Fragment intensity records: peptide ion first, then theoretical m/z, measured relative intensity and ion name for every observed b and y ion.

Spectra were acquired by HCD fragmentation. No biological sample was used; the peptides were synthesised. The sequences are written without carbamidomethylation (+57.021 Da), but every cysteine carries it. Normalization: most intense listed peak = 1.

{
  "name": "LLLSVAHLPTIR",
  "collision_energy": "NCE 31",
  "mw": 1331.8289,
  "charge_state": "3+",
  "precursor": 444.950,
  "mz": [486.303,553.838,497.296,599.388,736.446,807.484,227.175,368.727,404.245,610.380,453.780,993.584,175.119,906.552,300.197,734.456,389.251,243.655],
  "I": [1.000,0.850,0.620,0.550,0.520,0.410,0.400,0.360,0.290,0.220,0.160,0.130,0.120,0.110,0.050,0.030,0.020,0.010],
  "ion": ["y4","y10(2+)","y9(2+)","y5","y6","y7","b2","y6(2+)","y7(2+)","y11(2+)","y8(2+)","y9","y1","y8","y5(2+)","b7","y3","y4(2+)"]
}

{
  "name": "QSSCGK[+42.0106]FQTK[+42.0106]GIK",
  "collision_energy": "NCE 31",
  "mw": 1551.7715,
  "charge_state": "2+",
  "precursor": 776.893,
  "mz": [863.499,1090.625,588.372,716.430,317.218,487.324,147.113,1337.688,1033.604,1250.656,520.182,216.098,303.130,625.832,1424.720,260.197],
  "I": [1.000,0.540,0.390,0.370,0.340,0.260,0.250,0.250,0.160,0.160,0.150,0.140,0.140,0.120,0.080,0.050],
  "ion": ["y7","y9","y5","y6","y3","y4","y1","y11","y8","y10","b5","b2","b3","y10(2+)","y12","y2"]
}

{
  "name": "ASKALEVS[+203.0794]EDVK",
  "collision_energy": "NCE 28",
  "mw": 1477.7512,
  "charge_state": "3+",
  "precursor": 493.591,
  "mz": [989.515,246.181,358.208,147.113,471.293,287.171,600.335,699.404,361.208,490.251,159.076],
  "I": [1.000,0.750,0.560,0.300,0.230,0.210,0.200,0.140,0.120,0.070,0.040],
  "ion": ["b8","y2","b4","y1","b5","b3","b6","b7","y3","y4","b2"]
}

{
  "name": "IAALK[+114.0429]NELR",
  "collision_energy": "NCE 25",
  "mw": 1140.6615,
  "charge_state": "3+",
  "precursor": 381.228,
  "mz": [531.289,443.759,514.796,185.128,773.426,479.277,288.203,387.217,417.246,886.510,256.166,175.119,369.250],
  "I": [1.000,0.790,0.660,0.640,0.640,0.600,0.510,0.380,0.240,0.230,0.220,0.200,0.050],
  "ion": ["y4","y6(2+)","y8(2+)","b2","y5","y7(2+)","y2","y5(2+)","y3","y6","b3","y1","b4"]
}

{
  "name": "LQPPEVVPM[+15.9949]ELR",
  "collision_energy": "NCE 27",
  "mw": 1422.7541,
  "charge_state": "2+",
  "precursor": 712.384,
  "mz": [591.813,1182.619,242.150,543.287,661.334,1085.566],
  "I": [1.000,0.080,0.050,0.040,0.030,0.020],
  "ion": ["y10(2+)","y10","b2","y9(2+)","y5","y9"]
}

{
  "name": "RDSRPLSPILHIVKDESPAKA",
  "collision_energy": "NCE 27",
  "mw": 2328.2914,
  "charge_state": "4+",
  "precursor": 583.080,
  "mz": [704.724,636.862,568.333,424.911,693.404,648.694,218.150,742.938,462.605,576.669,944.505,845.436,529.298,717.341,272.135,495.628,511.791,619.683,538.326,686.728,386.240,473.272,681.044,602.314,258.138,423.222,472.756,864.499,1057.589,406.722,474.277],
  "I": [1.000,0.870,0.859,0.620,0.380,0.315,0.293,0.283,0.272,0.228,0.217,0.207,0.174,0.163,0.152,0.130,0.120,0.120,0.098,0.098,0.087,0.087,0.087,0.065,0.054,0.054,0.054,0.043,0.043,0.033,0.033],
  "ion": ["b19(3+)","b11(2+)","b10(2+)","b11(3+)","b12(2+)","b17(3+)","y2","b13(2+)","b12(3+)","b15(3+)","y9","y8","y10(2+)","y7","b2","b13(3+)","b9(2+)","b16(3+)","b14(3+)","y19(3+)","y4","y5","b18(3+)","y6","b4(2+)","y8(2+)","y9(2+)","b15(2+)","y10","b7(2+)","y13(3+)"]
}